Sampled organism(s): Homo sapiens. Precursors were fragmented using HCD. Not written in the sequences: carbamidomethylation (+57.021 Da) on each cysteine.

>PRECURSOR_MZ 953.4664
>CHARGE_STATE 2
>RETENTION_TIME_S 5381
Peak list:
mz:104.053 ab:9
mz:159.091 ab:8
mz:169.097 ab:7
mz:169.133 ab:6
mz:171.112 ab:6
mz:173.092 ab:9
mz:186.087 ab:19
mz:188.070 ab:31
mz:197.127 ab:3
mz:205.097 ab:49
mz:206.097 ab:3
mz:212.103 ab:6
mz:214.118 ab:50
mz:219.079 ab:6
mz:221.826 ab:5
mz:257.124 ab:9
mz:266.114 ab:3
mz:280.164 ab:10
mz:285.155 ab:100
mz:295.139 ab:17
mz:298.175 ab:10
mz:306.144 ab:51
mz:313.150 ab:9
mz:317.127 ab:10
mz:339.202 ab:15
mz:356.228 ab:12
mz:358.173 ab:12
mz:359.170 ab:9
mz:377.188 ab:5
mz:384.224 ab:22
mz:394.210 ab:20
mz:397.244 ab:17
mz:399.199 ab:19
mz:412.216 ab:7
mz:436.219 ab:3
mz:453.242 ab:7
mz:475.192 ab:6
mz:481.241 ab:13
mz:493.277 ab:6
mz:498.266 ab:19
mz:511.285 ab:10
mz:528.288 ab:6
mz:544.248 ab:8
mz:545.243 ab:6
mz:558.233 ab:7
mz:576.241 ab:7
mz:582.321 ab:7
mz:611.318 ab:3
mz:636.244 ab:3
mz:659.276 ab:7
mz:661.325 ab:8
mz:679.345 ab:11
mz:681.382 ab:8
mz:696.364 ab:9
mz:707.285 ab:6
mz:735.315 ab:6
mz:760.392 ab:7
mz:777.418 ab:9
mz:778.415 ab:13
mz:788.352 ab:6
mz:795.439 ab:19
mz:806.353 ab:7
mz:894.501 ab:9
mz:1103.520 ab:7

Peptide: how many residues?
It has 18 residues.

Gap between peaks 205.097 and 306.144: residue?
Gap: 101.047 | Match: threonine (T) | Residue mass: 101.048

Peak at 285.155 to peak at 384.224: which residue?
The peaks are 99.069 apart, matching valine (V) with residue mass 99.068.

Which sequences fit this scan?
VNAVNPTVVMTSMGQATW, 99%

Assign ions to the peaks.
104.053 immonium M, 159.091 immonium W, 171.112 internal AV, 173.092 internal AT, 186.087 internal NA, 205.097 y1, 212.103 internal NP, 214.118 b2, 219.079 internal SM, 257.124 internal GQA, 280.164 internal PTV-H2O, 285.155 b3, 295.139 internal NPT-H2O, 298.175 internal PTV, 306.144 y2, 313.150 internal NPT, 317.127 internal MGQ, 356.228 a4, 358.173 internal GQAT, 359.170 y3-H2O, 384.224 b4, 397.244 internal PTVV, 399.199 internal NAVN, 412.216 internal VNPT, 481.241 b5-NH3, 498.266 b5, 528.288 internal PTVVM, 544.248 y5-H2O, 679.345 b7-NH3, 696.364 b7, 777.418 b8-H2O, 778.415 b8-NH3, 795.439 b8, 894.501 b9

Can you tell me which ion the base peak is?
For m/z 285.155, the assignment is b3: the first 3 residues (VNA), charge 1+.

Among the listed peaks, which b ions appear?
b2, b3, b4, b5, b7, b8 and b9.

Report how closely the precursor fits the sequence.
The expected m/z is 953.4635, making the error +3.0 ppm.